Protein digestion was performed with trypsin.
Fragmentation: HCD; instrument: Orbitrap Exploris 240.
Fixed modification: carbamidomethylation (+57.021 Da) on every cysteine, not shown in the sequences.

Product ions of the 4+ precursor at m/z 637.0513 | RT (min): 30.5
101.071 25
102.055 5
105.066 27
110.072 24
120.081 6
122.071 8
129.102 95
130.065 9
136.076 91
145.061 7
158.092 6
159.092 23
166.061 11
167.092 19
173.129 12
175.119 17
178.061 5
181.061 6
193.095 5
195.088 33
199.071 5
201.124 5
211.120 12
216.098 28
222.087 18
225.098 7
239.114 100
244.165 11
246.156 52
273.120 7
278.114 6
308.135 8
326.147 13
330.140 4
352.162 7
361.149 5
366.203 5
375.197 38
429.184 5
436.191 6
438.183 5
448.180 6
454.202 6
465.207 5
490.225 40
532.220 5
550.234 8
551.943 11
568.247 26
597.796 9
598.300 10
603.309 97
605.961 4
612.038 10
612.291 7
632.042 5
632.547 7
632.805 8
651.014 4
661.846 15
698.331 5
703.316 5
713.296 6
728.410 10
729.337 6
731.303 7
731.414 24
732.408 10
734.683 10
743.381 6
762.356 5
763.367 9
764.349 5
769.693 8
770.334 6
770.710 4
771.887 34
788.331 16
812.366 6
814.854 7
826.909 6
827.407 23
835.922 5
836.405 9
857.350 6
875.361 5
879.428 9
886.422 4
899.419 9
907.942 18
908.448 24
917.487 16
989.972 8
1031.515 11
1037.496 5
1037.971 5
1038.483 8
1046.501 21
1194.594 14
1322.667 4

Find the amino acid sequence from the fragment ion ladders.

Precursor neutral mass is 2544.176 Da (m/z 637.0513, charge state 4+).

y-ion series, C-terminus onward, starting at 19.018 (water plus a proton):
y1 175.119: +156.101 = R
y2 246.156: +71.037 = A
y3 375.197: +129.041 = E
y4 490.225: +115.028 = D
y5 603.309: +113.084 = L/I
y6 731.414: +128.105 = K
y7 917.487: +186.073 = W
y8 1031.515: +114.028 = N
y9 1194.594: +163.079 = Y
From the end of the y ladder to the whole peptide (MH+): 1350.59 = an unread stretch

From a start of one proton (1.007), the b ions read from the N-terminal end:
b2 239.114: +238.107 = a gap, perhaps H + T
b3 326.147: +87.033 = S
b4 454.202: +128.055 = Q
b? 568.247: +114.045 = possibly N, or G + G
b? 731.303: +163.056 = Y
b? 788.331: +57.028 = G
b? 875.361: +87.030 = S

Across the two ladders, b 875.361 to the complement of y 1194.594: 476.24 = an unread stretch

The steps fix {238.107}SQ{114.045}YGS{476.24}YNWKLDEAR, where a mass stands for residues that they leave open. Any L could be I.

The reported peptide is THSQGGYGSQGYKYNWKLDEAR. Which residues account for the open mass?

TH accounts for the 238.107 gap (calc. 238.107).
GG accounts for the 114.045 gap (calc. 114.043).
QGYK accounts for the 476.24 gap (calc. 476.238).
Total: 2544.178 Da calculated, 2544.176 Da from the precursor.

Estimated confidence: 99%
Ion assignments:
- b2, 239.114
- y5, 603.309
- imm. Y, 136.076
- y2, 246.156
- y4, 490.225
- y3, 375.197
- y12++, 771.887
- int(SQ), 216.098
- b6, 568.247
- imm. Q, 101.071
- y15++ M+1, 908.448
- imm. H, 110.072
- y6, 731.414
- imm. W, 159.092
- y13-NH3++, 827.407
- y18++, 1046.501
- y15++, 907.942
- y1, 175.119
- b8, 788.331
- y7, 917.487
- y10++, 661.846
- y9, 1194.594
- b3, 326.147
- a2, 211.120
- y8, 1031.515
- y9++ M+1, 598.300
- y15-NH3++, 899.419
- y9++, 597.796
- y14++, 879.428
- y12-NH3++, 763.367
- parent-NH3++++, 632.805
- b6-H2O, 550.234
- b3-H2O, 308.135
- y20+++, 769.693
- b7, 731.303
- b15++, 814.854
- int(SQG), 273.120
- parent-H2O++++, 632.547
- int(HS), 225.098
- int(GS), 145.061
- y1-NH3, 158.092
- int(YN), 278.114
- b9-H2O, 857.350
- b8-H2O, 770.334
- b7-H2O, 713.296
- y11++, 743.381
- b4, 454.202
- b4-H2O, 436.191
- y13-H2O++, 826.909
- y13++, 835.922
- y6++, 366.203
- y18-NH3++, 1037.971
- a7, 703.316
- b9-H2O++, 429.184
- b9++, 438.183
- imm. E, 102.055
- y18-H2O++, 1037.496
- b9, 875.361
- int(SQGG), 330.140
- y10, 1322.667